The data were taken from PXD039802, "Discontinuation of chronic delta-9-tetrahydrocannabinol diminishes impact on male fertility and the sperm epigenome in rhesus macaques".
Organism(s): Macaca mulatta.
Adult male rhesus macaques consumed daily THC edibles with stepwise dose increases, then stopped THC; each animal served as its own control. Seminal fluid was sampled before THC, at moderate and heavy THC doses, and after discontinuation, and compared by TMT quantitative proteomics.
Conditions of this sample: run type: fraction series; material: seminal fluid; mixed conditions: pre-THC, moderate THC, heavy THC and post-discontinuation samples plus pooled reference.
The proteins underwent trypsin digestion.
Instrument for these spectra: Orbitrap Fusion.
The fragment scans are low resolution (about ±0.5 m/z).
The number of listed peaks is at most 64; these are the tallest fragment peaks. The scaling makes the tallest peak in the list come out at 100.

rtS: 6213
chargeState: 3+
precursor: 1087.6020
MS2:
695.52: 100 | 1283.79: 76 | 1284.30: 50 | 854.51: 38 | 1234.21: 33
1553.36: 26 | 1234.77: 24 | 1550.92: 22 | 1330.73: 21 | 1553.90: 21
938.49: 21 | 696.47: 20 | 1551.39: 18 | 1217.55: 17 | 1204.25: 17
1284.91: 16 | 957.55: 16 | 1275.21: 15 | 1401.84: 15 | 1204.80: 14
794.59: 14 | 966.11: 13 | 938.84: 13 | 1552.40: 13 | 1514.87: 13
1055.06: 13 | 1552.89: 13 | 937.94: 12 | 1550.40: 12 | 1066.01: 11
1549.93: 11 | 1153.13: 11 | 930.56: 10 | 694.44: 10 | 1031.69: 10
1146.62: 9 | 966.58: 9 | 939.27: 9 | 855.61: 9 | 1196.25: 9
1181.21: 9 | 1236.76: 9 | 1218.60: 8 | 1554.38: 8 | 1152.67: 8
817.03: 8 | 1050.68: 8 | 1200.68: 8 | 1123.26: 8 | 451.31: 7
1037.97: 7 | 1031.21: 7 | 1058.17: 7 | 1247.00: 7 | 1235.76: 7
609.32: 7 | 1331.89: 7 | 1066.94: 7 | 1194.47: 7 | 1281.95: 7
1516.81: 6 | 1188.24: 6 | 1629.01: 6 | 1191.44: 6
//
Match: [TMTpro]-GTIYDYEAIALNK[TMTpro]NEYVPFK[TMTpro]
ID confidence: 0.99
Runners-up: none close
Molecular formula: C134[13C]21H237N27[15N]6O42
Monoisotopic mass: 3259.7951 Da
Bonds covered: 12 of 19
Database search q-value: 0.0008
Order not shown by the fragments: G1-D5, Y6-E7, N14-E15, P18-F19
Assignments: y1 +K[TMTpro] at 451.31, y3 +PF at 695.52, y4 +V at 794.59, y5 +Y at 957.55, y7 +NE at 1200.68, y8^2 +K[TMTpro] at 817.03, y10^2 +LN at 930.56, y11^2 +A at 966.11, y13^2 +AI at 1058.17, y15^2 +YE at 1204.25, b5 at 854.51, b7 +YE at 1146.62, b8 +A at 1217.55, b8^2 at 609.32, b9 +I at 1330.73, b10 +A at 1401.84, b11 +L at 1514.87, b12 +N at 1629.01, b13^2 +K[TMTpro] at 1031.21, b15^2 +NE at 1152.67, b16^2 +Y at 1234.21, b17^2 +V at 1283.79, y3 iso1 at 696.47, b5 iso1 at 855.61, b8 iso1 at 1218.60, b9 iso1 at 1331.89